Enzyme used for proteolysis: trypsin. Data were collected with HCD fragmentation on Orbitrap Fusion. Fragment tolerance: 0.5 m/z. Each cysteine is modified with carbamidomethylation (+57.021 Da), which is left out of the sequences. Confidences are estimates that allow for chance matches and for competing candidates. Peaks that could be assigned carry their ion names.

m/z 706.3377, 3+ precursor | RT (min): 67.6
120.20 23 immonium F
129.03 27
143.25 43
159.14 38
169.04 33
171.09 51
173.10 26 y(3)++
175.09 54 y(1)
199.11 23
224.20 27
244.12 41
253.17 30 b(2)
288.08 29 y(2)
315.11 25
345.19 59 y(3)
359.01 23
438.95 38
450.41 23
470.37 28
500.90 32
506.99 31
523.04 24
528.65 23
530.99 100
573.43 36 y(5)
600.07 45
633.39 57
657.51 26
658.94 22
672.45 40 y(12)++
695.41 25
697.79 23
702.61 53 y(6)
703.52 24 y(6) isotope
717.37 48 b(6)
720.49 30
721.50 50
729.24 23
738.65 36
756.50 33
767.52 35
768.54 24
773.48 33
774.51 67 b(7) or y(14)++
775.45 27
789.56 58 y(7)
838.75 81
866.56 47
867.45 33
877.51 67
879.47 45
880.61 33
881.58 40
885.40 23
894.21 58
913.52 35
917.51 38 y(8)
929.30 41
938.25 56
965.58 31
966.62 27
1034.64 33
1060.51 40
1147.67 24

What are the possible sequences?
  HDPYGFGPSLEQSEIDGLR, 99%

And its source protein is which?
1,4-alpha-glucan branching enzyme GlgB (glgB, A0A1S1PA53), residues 148 to 166.

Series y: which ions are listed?
y1, y2, y3, y5, y6, y7, y8 and y12.